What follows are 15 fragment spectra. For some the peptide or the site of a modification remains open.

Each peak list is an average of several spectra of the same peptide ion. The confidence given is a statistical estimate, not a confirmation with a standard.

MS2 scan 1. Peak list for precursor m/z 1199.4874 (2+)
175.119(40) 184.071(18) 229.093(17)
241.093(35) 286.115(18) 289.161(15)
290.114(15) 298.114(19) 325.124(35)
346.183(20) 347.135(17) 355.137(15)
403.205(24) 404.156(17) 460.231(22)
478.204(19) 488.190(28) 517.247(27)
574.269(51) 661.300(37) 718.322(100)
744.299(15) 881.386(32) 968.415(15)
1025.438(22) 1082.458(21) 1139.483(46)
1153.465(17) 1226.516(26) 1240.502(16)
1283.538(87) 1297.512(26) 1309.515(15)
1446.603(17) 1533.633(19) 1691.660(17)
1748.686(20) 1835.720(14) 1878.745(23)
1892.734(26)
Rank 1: [+71.0371]-GGGGGYGSGGSSYGSGGGSYGSGGGGGGGR 0.99
Order not fixed by the main ion series: G1-Y6, G7-S11
Matched peaks: [(718.322, "y10+"), (1283.538, "y17+"), (574.269, "y8+"), (1139.483, "y15+"), (175.119, "y1+"), (661.300, "y9+"), (881.386, "y11+"), (517.247, "y7+"), (1226.516, "y16+"), (403.205, "y5+"), (1878.745, "y24+"), (460.231, "y6+"), (1025.438, "y13+"), (1082.458, "y14+"), (346.183, "y4+"), (1533.633, "y19+"), (1446.603, "y18+"), (229.093, "internal GGGG"), (968.415, "y12+"), (289.161, "y3+")]

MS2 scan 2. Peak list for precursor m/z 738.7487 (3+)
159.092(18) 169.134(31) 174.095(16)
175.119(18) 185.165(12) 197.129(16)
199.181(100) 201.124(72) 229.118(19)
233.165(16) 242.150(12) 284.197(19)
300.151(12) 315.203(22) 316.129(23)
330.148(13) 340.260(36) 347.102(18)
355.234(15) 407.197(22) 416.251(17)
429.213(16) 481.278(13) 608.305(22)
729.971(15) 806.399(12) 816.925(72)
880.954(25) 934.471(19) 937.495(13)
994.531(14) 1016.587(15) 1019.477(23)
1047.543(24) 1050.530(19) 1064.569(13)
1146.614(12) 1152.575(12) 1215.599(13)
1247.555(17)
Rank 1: IILLGAPGAGK[+71.0371]GTQAQFIMEK 0.60
Matched peaks: [(199.181, "a2+"), (340.260, "b3+"), (407.197, "y3+"), (284.197, "internal LLG"), (429.213, "internal TQAQ"), (355.234, "internal LLGA"), (994.531, "y8+"), (1152.575, "y10+"), (242.150, "internal LGA")]

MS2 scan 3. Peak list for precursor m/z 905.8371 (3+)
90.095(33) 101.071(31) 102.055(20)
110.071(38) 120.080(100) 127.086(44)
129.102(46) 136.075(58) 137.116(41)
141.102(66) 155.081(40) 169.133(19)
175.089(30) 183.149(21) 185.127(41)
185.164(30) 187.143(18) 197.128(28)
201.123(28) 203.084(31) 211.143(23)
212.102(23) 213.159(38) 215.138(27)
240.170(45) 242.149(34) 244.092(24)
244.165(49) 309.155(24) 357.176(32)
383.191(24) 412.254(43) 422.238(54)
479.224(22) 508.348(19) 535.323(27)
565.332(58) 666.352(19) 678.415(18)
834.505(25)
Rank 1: AGVPGIPPNST[+42.0106]LVFDVELLDVKPAPK 0.60
Matched peaks: [(120.080, "immonium F"), (244.165, "y2+"), (129.102, "y1-H2O+"), (412.254, "y4+"), (101.071, "a2+"), (102.055, "immonium E")]

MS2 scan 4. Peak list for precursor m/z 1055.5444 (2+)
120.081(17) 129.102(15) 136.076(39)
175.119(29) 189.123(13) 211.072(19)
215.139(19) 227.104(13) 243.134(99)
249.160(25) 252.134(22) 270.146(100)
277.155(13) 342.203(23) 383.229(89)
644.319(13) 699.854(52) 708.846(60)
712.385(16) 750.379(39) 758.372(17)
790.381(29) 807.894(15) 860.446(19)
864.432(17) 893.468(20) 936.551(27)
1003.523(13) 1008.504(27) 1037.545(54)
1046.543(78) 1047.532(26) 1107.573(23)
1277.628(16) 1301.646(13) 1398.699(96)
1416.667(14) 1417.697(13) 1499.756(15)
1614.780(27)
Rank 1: [+42.0106]-INIIDTPGHVDFTIEVER 0.99
Order not fixed by the main ion series: I1-N2, G8-H9, F12-E17
Matched peaks: [(270.146, "b2+"), (243.134, "internal IE"), (1398.699, "y12+"), (383.229, "b3+"), (1046.543, "parent-H2O++"), (699.854, "y12++"), (750.379, "y13++"), (175.119, "y1+"), (1008.504, "y8+"), (1614.780, "y14+"), (1107.573, "y9+"), (342.203, "internal IID"), (252.134, "b2-H2O+"), (893.468, "y7+"), (215.139, "internal TI"), (864.432, "y15++"), (120.081, "immonium F"), (712.385, "b6+"), (1499.756, "y13+"), (807.894, "y14++"), (1003.523, "b9+"), (1301.646, "y11+")]

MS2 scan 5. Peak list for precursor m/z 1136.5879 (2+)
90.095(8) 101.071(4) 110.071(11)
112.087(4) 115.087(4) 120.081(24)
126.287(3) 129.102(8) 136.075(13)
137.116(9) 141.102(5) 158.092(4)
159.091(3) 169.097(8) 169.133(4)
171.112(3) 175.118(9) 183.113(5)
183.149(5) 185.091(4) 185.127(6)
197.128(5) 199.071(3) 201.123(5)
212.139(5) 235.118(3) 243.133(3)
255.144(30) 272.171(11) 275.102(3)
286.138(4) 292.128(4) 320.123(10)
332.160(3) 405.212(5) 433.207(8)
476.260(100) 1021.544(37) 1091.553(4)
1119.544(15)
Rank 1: ERIAQEDCR[+36.0757]NGFLLDGFPR 0.60
Matched peaks: [(476.260, "y4+"), (1021.544, "y9+"), (255.144, "y2-NH3+"), (120.081, "immonium F"), (1119.544, "b9-H2O+"), (272.171, "y2+"), (320.123, "internal DGF"), (175.118, "y1+"), (433.207, "internal LDGF"), (185.127, "internal IA"), (112.087, "immonium R-NH3"), (101.071, "immonium Q"), (158.092, "y1-NH3+"), (286.138, "internal LDG")]

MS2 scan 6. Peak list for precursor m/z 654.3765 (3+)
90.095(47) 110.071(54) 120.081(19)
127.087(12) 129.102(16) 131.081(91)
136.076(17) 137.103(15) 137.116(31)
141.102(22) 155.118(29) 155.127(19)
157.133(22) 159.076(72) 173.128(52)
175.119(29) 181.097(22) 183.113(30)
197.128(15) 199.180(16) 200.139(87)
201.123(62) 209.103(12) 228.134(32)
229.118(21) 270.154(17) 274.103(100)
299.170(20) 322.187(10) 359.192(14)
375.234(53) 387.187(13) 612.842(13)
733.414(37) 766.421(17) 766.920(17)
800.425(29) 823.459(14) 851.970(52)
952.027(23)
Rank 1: NIAIIAHVDHGK[+8.0142]TTLVDK[+8.0142] 0.90
Order not fixed by the main ion series: N1-I2, I4-V16
Matched peaks: [(200.139, "a2+"), (110.071, "immonium H"), (228.134, "b2+"), (137.116, "y1-H2O+"), (299.170, "b3+"), (155.127, "y1+"), (766.920, "y14-NH3++"), (270.154, "y2+"), (766.421, "y14-H2O++"), (823.459, "y15-NH3++"), (322.187, "internal IAH")]

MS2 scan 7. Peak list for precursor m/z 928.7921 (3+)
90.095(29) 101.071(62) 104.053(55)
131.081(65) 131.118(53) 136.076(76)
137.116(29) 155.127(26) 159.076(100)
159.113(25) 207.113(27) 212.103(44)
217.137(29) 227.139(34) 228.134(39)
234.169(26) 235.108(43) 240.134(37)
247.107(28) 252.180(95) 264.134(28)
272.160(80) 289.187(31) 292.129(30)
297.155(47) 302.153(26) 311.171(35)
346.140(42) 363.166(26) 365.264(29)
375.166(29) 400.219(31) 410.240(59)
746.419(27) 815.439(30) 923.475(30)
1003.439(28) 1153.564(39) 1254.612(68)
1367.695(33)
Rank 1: SALQYAASVAGLM[+57.0215]IT[+57.0215]TECM[+57.0215]VTDLPK 0.35; SALQYAASVAGLMIT[+57.0215]TECM[+57.0215]VTD[+57.0215]LPK 0.10; SALQYAASVAGLMIT[+57.0215]TE[+57.0215]CM[+57.0215]VTDLPK 0.05
The peaks do not settle the modification site.
Matched peaks, taking the likeliest candidate: [(159.076, "b2+"), (272.160, "b3+"), (136.076, "immonium Y"), (131.081, "a2+"), (101.071, "immonium Q"), (104.053, "immonium M"), (228.134, "y4-NH3++"), (227.139, "y2-NH3+"), (400.219, "b4+"), (363.166, "internal QYA")]

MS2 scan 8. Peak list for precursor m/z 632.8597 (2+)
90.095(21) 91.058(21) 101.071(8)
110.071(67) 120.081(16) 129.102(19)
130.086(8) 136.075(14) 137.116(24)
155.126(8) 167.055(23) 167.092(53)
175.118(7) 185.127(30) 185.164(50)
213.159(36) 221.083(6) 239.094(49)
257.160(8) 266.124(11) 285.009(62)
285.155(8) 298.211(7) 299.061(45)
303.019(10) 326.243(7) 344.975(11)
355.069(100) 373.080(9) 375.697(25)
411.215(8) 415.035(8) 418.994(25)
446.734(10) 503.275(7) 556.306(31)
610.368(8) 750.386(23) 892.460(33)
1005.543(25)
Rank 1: VIIAAH[+57.0215]GNSLR[+57.0215] 0.60
Matched peaks: [(110.071, "immonium H"), (185.164, "a2+"), (213.159, "b2+"), (326.243, "b3+")]

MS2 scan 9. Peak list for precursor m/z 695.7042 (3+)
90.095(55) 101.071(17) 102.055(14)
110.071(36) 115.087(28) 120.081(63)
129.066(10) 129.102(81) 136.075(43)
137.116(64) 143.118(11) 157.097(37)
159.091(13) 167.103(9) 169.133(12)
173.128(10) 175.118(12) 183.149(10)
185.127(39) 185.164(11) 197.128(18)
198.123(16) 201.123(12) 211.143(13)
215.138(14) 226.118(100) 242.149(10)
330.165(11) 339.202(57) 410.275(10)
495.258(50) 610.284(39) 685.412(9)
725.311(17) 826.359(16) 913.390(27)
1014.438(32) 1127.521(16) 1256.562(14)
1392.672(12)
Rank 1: GVVPQLVK[+8.0142]EITSTDDFYR[+10.0083] 0.99
Order not fixed by the main ion series: G1-V2, V3-V7, F16-Y17
Matched peaks: [(226.118, "internal PQ"), (129.102, "a2+"), (120.081, "immonium F"), (339.202, "internal PQL"), (495.258, "y3+"), (136.075, "immonium Y"), (185.127, "y1+"), (610.284, "y4+"), (157.097, "b2+"), (1014.438, "y8+"), (913.390, "y7+"), (197.128, "internal VP"), (725.311, "y5+"), (101.071, "immonium Q"), (826.359, "y6+"), (198.123, "internal PQ-CO"), (1127.521, "y9+"), (1256.562, "y10+"), (215.138, "internal IT"), (102.055, "immonium E"), (1392.672, "y11+"), (169.133, "internal VP-CO"), (242.149, "internal QL")]

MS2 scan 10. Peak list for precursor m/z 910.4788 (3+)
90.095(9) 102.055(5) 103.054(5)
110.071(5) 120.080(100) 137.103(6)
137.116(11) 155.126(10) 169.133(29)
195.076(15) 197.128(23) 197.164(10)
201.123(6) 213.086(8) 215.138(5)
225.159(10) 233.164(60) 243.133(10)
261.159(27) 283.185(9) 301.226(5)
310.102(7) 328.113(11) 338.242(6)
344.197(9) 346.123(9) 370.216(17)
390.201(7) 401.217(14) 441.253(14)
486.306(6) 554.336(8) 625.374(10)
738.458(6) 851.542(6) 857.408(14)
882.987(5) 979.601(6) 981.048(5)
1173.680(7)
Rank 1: FLETDIPVFGIC[+58.0055]LGHQLLALASGAK[+58.0055] 0.60
Matched peaks: [(120.080, "immonium F"), (233.164, "a2+"), (261.159, "b2+"), (401.217, "internal PVFG"), (328.113, "internal ETD-H2O"), (346.123, "internal ETD"), (344.197, "internal PVF"), (390.201, "b3+"), (110.071, "immonium H"), (102.055, "immonium E")]

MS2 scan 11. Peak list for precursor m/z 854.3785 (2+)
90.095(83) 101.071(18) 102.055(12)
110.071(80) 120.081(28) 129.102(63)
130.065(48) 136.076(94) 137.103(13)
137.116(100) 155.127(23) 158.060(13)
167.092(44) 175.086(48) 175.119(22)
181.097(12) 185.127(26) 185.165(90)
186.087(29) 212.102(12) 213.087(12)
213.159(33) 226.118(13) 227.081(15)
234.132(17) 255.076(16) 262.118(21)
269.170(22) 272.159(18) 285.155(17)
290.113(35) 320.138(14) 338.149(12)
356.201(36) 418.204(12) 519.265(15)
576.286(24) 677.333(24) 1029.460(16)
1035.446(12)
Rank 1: LVS[+15.9949]WYDNETGYSNK[+15.9949] 0.60
Matched peaks: [(136.076, "immonium Y"), (185.165, "a2+"), (213.159, "b2+"), (102.055, "immonium E")]

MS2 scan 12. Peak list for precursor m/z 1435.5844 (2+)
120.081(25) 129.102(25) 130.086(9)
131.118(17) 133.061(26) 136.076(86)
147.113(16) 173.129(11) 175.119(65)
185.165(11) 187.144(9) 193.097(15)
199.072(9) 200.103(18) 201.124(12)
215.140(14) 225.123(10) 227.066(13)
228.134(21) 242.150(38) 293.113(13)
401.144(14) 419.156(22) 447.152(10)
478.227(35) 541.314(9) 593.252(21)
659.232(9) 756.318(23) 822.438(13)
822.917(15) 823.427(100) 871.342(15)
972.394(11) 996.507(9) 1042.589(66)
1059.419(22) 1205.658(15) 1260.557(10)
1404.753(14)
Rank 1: EDGYETIM[+15.9949]VNCNPETVSTDYDTSDR 0.90
Order not fixed by the main ion series: E1-V16, T22-D24
Matched peaks: [(136.076, "immonium Y"), (175.119, "y1+"), (478.227, "y4+"), (756.318, "y6+"), (1059.419, "y9+"), (593.252, "y5+"), (871.342, "y7+"), (227.066, "b2-H2O+"), (972.394, "y8+"), (447.152, "b4-H2O+")]

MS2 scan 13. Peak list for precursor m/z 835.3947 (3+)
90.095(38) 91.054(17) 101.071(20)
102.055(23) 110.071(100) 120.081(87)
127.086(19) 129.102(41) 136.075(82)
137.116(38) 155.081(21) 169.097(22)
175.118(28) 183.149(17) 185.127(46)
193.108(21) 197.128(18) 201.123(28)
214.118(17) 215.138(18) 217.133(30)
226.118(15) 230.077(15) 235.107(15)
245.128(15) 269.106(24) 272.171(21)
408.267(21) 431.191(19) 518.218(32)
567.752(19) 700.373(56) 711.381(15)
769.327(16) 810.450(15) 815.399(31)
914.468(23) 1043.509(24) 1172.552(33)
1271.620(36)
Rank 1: VNDGPFADFNGVVEEVDYEK[+8.0142]SR[+10.0083] 0.90
Order not fixed by the main ion series: V1-N2, D3-V12, Y18-E19, K20-S21
Matched peaks: [(120.081, "immonium F"), (136.075, "immonium Y"), (700.373, "y5+"), (185.127, "y1+"), (1271.620, "y10+"), (1172.552, "y9+"), (815.399, "y6+"), (1043.509, "y8+"), (102.055, "immonium E"), (914.468, "y7+"), (408.267, "y3+"), (431.191, "internal PFAD"), (214.118, "b2+")]

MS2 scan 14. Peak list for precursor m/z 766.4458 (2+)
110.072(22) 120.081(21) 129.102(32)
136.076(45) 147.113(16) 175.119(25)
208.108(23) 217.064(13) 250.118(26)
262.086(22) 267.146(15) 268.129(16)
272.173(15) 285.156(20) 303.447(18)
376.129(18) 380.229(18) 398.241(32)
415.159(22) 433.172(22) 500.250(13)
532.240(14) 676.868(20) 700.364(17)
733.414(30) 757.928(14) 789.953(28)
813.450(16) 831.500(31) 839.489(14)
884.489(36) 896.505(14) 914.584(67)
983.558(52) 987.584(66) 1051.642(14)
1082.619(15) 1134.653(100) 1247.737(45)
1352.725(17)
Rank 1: [+42.0106]-NKLFGVTTLDIIR 0.60; NK[+42.0106]LFGVTTLDIIR 0.30
The peaks do not settle the modification site.
Matched peaks, taking the likeliest candidate: [(1134.653, "y10+"), (987.584, "y9+"), (1247.737, "y11+"), (398.241, "b3+"), (831.500, "y7+"), (175.119, "y1+"), (120.081, "immonium F"), (285.156, "b2+"), (380.229, "b3-H2O+"), (268.129, "b2-NH3+"), (267.146, "b2-H2O+"), (757.928, "parent-NH3++")]

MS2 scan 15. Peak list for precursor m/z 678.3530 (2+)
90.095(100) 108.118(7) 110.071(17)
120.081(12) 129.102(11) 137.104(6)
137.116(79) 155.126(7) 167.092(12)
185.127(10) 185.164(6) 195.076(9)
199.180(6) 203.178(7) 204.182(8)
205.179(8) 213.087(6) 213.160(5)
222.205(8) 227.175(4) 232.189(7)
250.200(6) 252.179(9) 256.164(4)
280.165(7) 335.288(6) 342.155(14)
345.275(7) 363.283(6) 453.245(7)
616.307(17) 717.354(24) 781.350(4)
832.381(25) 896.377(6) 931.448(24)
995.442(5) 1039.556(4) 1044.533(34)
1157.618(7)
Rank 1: K[+15.9949]IIVDTYGGMAR[+15.9949] 0.60
Matched peaks: no ion series assigned

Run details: The sample was taken from Escherichia coli. Fragmentation method: HCD.